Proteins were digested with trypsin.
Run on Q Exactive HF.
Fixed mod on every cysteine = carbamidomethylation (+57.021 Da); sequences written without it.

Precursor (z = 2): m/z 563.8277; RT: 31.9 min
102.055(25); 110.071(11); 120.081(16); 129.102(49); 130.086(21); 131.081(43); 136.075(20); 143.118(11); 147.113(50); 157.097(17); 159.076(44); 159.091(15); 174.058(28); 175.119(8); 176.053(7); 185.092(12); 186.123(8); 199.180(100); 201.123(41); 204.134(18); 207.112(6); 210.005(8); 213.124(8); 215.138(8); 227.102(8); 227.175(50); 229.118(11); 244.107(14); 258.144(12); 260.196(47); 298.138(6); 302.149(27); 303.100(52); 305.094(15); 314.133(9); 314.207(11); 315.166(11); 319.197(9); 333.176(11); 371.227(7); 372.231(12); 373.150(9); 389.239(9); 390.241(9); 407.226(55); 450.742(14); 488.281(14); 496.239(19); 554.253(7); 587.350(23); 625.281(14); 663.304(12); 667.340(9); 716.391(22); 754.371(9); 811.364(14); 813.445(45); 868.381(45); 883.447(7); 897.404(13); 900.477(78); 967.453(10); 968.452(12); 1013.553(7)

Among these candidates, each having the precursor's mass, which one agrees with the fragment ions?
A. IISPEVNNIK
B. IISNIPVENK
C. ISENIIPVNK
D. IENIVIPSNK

A, that is, IISPEVNNIK.

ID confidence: confident, 99%
Assigned peaks: imm(E) = 102.06, y1-H2O = 129.10, y1-NH3 = 130.09, y1 = 147.11, internal SP-CO = 157.10, internal SP = 185.09, a2 = 199.18, internal IS = 201.12, internal PE = 227.10, b2 = 227.18, internal EV = 229.12, y2 = 260.20, internal SPE = 314.13, b3 = 314.21, y7++ = 407.23, y8++ = 450.74, y4 = 488.28, internal PEVNN = 554.25, y5 = 587.35, internal PEVNNI = 667.34, y6 = 716.39, y7 = 813.45, y8-NH3 = 883.45, y8 = 900.48, y9 = 1013.55
Likely co-fragmented peptide: SAVGWEYEGK, charge 2, m/z 563.26; its peaks: b2 = 159.08, y2 = 204.13, b3 = 258.14, b4 = 315.17, y3 = 333.18, y4 = 496.24, y5 = 625.28, y6 = 811.36, y7 = 868.38, y8 = 967.45